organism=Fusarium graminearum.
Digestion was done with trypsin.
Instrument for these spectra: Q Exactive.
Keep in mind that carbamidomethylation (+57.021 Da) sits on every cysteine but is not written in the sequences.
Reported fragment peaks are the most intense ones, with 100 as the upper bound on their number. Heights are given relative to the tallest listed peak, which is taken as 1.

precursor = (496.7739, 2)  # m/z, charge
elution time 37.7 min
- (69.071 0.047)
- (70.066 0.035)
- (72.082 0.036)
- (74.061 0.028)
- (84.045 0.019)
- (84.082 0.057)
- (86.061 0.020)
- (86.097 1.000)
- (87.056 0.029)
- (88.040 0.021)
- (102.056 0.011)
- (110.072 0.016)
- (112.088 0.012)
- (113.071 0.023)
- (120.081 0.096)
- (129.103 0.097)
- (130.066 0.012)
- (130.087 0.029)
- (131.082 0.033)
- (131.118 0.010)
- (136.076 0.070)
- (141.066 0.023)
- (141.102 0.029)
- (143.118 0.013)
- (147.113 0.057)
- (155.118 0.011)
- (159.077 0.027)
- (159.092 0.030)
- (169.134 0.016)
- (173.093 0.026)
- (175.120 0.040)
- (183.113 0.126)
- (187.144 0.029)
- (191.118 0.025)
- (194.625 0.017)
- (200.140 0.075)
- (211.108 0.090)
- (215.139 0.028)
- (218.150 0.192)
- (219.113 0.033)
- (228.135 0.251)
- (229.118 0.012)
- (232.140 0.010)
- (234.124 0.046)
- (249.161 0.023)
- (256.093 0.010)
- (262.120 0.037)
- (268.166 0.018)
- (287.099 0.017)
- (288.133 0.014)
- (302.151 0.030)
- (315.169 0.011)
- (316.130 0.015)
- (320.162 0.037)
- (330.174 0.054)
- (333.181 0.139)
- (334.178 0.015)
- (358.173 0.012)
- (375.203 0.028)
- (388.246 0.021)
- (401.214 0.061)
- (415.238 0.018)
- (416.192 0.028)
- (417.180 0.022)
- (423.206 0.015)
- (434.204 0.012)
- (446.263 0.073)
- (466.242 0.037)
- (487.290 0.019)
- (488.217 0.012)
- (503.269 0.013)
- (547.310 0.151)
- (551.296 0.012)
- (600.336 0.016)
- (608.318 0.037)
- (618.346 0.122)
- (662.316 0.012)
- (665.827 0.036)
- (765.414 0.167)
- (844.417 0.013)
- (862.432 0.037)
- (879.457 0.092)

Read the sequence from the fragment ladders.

Neutral mass 991.533 Da (precursor m/z 496.7739, 2+).

y series from the C-terminal end, starting value H2O + H+ (19.018):
y1 147.113: +128.095 = K
y2 218.150: +71.037 = A
y3 333.181: +115.031 = D
y4 446.263: +113.082 = L/I
y5 547.310: +101.047 = T
y6 618.346: +71.036 = A
y7 765.414: +147.068 = F
y8 879.457: +114.043 = N
Final y -> MH+: 113.08 = L/I

The b series goes from the N-terminus, and its starting value is a proton (1.007):
b2 228.135: +227.128 = a gap that could be A + R, or L/I + N, or Q + V
b3 375.203: +147.068 = F

INFATIDAK is the matched peptide, and its calculated mass is 991.534 Da. These steps cannot tell L from I.

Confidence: 99%
Assignments: y1 147.11, y2 218.15, y3 333.18, y4 446.26, y5 547.31, y6 618.35, y7 765.41, y8 879.46, b2 228.14, b3 375.20, y1-H2O 129.10, y1-NH3 130.09, y3-H2O 315.17, y6-H2O 600.34, y8-NH3 862.43, b2-NH3 211.11, b3-NH3 358.17, a2 200.14, int(AT) 173.09, int(TI-CO) 187.14, int(FA-CO) 191.12, int(TI) 215.14, int(FA) 219.11, int(ID) 229.12, int(NF-CO) 234.12, int(NF) 262.12, int(FAT-H2O) 302.15, int(FAT) 320.16, int(NFAT) 434.20, imm T 74.06, imm K-NH3 84.08, imm L/I 86.10, imm N 87.06, imm D 88.04, imm F 120.08